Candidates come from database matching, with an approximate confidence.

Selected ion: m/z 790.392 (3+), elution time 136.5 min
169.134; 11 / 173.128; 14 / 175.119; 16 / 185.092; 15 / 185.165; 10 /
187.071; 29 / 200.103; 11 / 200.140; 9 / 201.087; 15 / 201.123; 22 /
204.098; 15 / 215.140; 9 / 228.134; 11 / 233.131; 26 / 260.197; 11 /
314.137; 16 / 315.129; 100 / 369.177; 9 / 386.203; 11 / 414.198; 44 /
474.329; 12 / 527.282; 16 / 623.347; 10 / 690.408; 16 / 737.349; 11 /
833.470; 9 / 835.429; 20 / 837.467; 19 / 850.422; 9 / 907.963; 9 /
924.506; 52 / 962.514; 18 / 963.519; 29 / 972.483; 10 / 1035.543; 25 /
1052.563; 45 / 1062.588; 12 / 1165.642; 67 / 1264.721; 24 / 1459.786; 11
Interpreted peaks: y1+ at 175.119, b2+ at 185.092, b3+ at 314.137, y5+ at 623.347, y7+ at 835.429, y8+ at 963.519, y9+ at 1062.588
Best match: (+42.01)-AAELEYESVLC(+57.02)VKPDVSVYR
Probability: 90%
Intensity explained: 14%; Bond coverage: 7 of 19; From protein: Adaptin ear-binding coat-associated protein 1 (Necap1, Q9CR95); Taxon: Mus musculus; Neutral mass: 2368.154 Da; Order not shown by the fragments: A1-A2, L4-C11, P14-D15, V16-Y19
Looks chimeric with: DAQVLQSFSETLLK, charge 2, m/z 789.92; its peaks: b2+ at 187.071, y2+ at 260.197, b3+ at 315.129, b4+ at 414.198, y4+ at 474.329, b5+ at 527.282, y7+ at 837.467, y8+ at 924.506, y9+ at 1052.563, y10+ at 1165.642

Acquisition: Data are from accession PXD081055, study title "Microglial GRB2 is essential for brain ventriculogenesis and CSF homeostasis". The sample was prepared from Mus musculus. Proteolysis was carried out with trypsin. The fragmentation method was HCD, and the measurements were made on Q Exactive Plus.